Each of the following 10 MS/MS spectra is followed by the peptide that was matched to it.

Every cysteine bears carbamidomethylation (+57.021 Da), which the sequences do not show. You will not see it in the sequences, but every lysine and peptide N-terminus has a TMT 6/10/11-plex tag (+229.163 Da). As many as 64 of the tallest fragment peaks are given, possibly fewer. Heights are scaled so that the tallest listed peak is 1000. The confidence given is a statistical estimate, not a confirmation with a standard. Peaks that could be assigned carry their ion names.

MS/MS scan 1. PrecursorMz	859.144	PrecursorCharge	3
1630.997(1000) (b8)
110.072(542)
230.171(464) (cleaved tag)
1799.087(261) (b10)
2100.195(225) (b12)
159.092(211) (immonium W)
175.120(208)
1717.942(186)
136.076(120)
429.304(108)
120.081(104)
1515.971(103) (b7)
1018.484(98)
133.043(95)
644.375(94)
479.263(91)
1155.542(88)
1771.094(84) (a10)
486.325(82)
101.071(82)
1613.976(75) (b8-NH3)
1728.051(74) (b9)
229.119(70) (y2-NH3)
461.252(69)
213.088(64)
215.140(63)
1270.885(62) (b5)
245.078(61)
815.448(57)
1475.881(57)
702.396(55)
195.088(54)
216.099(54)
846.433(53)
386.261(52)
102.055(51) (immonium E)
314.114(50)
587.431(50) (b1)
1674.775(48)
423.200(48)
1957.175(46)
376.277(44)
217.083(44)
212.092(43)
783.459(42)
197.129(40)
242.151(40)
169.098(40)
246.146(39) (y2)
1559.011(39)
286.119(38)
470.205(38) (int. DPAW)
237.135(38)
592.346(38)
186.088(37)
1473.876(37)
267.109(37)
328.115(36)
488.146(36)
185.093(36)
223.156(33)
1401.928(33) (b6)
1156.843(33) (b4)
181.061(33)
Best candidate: KVLKNMNDPAWDETNL [very high, 99%]
PTMs: only the fixed ones; Chemical formula: C106[13C]12H190N25[15N]3O33S; Theoretical neutral mass: 2574.4084 Da; Measured neutral mass: 2574.410 Da; Residues whose order the peaks leave open: V2-K4, W11-D12, E13-T14, N15-L16

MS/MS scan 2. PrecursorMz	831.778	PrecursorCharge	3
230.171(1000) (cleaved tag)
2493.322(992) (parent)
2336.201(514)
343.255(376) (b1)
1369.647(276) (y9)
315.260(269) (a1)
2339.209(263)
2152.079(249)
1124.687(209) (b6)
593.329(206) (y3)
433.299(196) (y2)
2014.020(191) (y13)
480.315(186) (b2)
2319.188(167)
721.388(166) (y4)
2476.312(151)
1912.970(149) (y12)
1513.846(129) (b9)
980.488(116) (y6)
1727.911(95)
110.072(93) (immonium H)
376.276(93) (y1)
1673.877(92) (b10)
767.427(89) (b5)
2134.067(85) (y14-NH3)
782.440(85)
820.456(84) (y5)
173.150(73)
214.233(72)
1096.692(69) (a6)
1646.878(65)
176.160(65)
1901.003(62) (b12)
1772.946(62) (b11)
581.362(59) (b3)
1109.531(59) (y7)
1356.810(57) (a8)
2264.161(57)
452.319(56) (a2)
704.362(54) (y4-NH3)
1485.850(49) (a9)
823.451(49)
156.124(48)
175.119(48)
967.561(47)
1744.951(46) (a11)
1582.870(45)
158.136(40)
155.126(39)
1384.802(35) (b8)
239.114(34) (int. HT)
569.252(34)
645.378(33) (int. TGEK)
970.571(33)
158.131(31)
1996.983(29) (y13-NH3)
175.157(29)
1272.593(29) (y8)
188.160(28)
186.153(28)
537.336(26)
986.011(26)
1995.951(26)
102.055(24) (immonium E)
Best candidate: IHTGEKPYECVQCGK [very high, 99%]
PTMs: only the fixed ones; Chemical formula: C100[13C]12H180N25[15N]3O31S2; Theoretical neutral mass: 2492.3124 Da; Measured neutral mass: 2492.312 Da; Residues whose order the peaks leave open: G4-E5

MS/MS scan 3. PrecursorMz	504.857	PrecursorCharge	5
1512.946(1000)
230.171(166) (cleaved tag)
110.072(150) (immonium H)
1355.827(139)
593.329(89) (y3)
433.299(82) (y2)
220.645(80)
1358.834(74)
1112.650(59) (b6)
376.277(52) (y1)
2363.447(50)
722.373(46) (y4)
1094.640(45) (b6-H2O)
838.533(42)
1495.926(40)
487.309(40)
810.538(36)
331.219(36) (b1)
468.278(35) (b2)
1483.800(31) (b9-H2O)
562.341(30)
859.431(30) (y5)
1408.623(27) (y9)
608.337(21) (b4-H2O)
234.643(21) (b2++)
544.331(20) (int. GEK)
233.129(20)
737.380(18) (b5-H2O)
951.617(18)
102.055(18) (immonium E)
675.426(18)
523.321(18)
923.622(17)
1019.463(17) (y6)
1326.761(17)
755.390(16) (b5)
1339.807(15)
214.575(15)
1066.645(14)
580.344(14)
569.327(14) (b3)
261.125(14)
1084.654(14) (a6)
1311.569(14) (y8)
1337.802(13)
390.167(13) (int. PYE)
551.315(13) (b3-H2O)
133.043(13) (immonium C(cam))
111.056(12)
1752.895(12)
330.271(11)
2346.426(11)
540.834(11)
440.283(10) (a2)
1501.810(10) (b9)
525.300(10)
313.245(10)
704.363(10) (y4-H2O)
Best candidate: THTGEKPYECHECGK [very high, 99%]
PTMs: only the fixed ones; Chemical formula: C99[13C]12H173N26[15N]3O33S2; Theoretical neutral mass: 2519.2506 Da; Measured neutral mass: 2519.249 Da; Residues whose order the peaks leave open: G4-E5, Y8-E9

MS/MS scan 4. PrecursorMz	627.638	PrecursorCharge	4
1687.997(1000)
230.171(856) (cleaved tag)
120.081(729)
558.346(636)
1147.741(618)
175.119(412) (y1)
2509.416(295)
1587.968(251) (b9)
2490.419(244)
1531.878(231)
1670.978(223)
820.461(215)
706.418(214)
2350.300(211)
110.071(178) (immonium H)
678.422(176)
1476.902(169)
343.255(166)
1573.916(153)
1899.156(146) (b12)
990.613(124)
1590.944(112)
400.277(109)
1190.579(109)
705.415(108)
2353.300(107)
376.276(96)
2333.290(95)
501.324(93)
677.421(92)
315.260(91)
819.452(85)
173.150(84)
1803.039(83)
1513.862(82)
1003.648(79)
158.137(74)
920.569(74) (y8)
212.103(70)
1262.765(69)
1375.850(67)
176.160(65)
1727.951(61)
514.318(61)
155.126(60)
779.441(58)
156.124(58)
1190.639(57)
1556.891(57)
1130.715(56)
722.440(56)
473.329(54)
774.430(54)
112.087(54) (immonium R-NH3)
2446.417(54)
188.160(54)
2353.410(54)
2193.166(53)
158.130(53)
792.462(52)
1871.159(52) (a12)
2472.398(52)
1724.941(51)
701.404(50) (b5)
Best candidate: VSAVDKKGDTPLHIAIR [high, 90%]
PTMs: only the fixed ones; Chemical formula: C104[13C]12H198N27[15N]3O30; Theoretical neutral mass: 2506.5204 Da; Measured neutral mass: 2506.523 Da; Residues whose order the peaks leave open: V1-D5, K6-D9, T10-L12, H13-I16

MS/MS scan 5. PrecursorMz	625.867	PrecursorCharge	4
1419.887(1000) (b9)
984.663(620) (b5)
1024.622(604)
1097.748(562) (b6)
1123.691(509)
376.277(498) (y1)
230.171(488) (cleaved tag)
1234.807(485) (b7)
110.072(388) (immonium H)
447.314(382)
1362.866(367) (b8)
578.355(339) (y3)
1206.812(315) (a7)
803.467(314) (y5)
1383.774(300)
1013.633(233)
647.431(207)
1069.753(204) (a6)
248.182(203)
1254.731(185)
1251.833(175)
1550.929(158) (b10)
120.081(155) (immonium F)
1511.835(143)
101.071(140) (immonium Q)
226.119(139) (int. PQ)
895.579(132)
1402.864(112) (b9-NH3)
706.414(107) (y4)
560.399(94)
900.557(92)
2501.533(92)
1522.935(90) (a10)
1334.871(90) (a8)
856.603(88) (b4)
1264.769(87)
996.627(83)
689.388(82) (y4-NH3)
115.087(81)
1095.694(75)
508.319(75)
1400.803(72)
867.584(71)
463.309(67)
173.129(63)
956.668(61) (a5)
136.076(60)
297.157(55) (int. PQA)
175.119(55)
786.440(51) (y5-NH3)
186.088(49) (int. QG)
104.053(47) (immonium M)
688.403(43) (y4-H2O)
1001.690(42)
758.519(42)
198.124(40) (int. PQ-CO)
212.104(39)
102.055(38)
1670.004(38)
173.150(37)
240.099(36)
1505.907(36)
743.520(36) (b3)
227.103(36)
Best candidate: VGKLQLHQGMFPQAMK [high, 90%]; VGKLQLHQGMFPQMAK [very low, 5%]
Two adjacent residues could be the other way round.
PTMs: only the fixed ones; Chemical formula: C105[13C]12H193N26[15N]3O26S2; Theoretical neutral mass: 2499.4427 Da; Measured neutral mass: 2499.439 Da; Residues whose order the peaks leave open: V1-K3, A14-M15

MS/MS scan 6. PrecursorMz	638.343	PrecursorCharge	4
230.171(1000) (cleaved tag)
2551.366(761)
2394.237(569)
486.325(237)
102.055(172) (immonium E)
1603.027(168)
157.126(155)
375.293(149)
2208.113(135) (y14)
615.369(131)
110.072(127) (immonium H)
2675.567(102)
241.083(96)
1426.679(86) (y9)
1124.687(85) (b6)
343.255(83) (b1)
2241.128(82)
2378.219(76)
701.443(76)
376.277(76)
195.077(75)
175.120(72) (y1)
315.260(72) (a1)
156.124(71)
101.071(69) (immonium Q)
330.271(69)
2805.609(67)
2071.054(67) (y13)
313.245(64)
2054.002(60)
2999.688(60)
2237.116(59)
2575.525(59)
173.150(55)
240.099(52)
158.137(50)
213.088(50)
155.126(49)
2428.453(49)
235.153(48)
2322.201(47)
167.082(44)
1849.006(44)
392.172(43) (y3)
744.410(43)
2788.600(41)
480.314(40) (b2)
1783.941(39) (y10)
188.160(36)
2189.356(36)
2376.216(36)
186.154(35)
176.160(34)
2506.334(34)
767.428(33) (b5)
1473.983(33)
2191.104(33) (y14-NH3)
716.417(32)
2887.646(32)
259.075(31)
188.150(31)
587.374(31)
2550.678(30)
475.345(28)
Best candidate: IHTGEKPYQCKECGR [high, 90%]
PTMs: only the fixed ones; Chemical formula: C101[13C]12H183N28[15N]3O31S2; Theoretical neutral mass: 2549.3451 Da; Measured neutral mass: 2549.343 Da; Residues whose order the peaks leave open: T3-E5, P7-E12, C13-G14

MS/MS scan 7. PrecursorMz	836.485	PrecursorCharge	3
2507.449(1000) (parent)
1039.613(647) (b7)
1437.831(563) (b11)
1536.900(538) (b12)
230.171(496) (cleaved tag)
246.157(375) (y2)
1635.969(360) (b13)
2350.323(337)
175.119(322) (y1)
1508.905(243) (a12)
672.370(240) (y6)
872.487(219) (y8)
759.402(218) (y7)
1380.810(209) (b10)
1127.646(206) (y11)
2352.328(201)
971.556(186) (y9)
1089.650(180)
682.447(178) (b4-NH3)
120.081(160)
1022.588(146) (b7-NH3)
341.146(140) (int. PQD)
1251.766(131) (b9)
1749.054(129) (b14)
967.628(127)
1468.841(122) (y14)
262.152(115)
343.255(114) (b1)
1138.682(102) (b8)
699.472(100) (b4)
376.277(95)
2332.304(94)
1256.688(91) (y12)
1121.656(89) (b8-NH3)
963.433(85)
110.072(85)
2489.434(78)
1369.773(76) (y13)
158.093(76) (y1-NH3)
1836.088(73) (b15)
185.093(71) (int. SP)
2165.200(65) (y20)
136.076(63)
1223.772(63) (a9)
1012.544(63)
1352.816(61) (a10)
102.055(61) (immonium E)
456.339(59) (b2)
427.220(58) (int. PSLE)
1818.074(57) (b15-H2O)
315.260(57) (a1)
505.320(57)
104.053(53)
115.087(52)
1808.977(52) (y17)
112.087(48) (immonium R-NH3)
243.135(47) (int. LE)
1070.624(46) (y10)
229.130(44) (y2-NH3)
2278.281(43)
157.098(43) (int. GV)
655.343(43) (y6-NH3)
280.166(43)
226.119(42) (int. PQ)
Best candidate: LLSRPQDVLEGVVLSPSLEAR [very high, 99%]
PTMs: only the fixed ones; Chemical formula: C108[13C]4H192N29[15N]O34; Theoretical neutral mass: 2506.4322 Da; Measured neutral mass: 2506.433 Da; Residues whose order the peaks leave open: S3-R4, P5-D7, P16-E19

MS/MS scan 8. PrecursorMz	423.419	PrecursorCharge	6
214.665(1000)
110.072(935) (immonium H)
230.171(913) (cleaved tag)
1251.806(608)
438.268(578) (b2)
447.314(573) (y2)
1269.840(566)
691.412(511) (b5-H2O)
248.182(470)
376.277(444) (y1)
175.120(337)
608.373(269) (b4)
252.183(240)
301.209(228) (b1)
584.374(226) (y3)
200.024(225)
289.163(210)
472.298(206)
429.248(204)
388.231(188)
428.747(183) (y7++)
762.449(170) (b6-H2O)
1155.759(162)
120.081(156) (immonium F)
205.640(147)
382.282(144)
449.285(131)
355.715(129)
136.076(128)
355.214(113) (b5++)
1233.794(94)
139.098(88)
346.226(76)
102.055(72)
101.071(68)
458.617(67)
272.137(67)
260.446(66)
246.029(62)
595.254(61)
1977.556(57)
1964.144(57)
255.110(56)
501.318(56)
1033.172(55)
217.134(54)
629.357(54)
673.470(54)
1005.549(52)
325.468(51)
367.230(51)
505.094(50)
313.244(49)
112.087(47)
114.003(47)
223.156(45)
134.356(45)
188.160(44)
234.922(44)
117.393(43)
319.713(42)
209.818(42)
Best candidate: AHLGTALKANPFGGASHAK [high, 90%]
PTMs: only the fixed ones; Chemical formula: C106[13C]12H190N29[15N]3O29; Theoretical neutral mass: 2534.4690 Da; Measured neutral mass: 2534.470 Da; Residues whose order the peaks leave open: L3-G4, A6-F12, G13-S16

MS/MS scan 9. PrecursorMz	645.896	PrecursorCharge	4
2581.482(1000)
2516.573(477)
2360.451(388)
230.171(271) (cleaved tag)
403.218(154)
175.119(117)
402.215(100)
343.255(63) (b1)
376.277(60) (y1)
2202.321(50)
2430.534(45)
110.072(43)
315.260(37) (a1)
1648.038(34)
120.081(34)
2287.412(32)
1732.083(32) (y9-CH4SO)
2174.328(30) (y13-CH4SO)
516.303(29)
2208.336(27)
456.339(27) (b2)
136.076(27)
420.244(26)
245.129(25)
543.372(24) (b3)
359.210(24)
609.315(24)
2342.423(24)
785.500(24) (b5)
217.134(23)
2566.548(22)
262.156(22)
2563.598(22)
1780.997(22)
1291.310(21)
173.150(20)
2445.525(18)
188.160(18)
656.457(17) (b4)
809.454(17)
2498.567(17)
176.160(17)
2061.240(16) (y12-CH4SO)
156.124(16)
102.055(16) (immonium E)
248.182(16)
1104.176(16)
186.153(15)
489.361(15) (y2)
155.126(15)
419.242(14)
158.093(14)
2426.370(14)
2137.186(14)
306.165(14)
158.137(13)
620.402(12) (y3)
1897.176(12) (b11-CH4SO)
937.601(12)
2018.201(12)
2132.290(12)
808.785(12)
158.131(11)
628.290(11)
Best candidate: LLSLEM[+15.9949]ANKKEMLK [high, 85%]
PTMs: oxidation on M6; Chemical formula: C104[13C]16H210N22[15N]4O30S2; Theoretical neutral mass: 2579.5566 Da; Measured neutral mass: 2579.555 Da; Residues whose order the peaks leave open: M6-E11

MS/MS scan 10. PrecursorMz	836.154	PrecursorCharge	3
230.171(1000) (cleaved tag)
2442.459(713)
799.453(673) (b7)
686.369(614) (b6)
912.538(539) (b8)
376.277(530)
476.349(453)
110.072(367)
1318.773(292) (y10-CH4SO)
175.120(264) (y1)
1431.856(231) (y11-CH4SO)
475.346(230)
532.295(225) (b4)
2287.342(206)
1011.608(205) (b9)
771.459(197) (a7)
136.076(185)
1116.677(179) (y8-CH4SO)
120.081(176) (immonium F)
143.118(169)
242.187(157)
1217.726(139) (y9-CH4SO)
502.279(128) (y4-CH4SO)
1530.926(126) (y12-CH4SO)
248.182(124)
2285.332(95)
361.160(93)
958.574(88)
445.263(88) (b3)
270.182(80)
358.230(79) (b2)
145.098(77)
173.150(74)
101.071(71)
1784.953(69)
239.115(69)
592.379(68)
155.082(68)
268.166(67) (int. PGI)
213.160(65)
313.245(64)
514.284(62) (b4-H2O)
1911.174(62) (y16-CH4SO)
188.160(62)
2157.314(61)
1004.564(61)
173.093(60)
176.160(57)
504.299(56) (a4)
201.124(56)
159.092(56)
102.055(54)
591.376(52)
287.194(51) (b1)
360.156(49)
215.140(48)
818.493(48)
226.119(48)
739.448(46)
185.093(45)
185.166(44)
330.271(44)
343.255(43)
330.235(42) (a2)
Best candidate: GASSPGILVLTTGLSKPFM[+15.9949]R [high, 90%]
PTMs: oxidation on M19; Chemical formula: C107[13C]8H194N26[15N]2O31S; Theoretical neutral mass: 2505.4395 Da; Measured neutral mass: 2505.440 Da; Residues whose order the peaks leave open: P5-G6, L10-M19

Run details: Organism(s): Homo sapiens. Proteolysis was carried out with trypsin. The instrument used was Q Exactive HF-X. Fragments with a clear isotope pattern were recalculated as singly charged ions.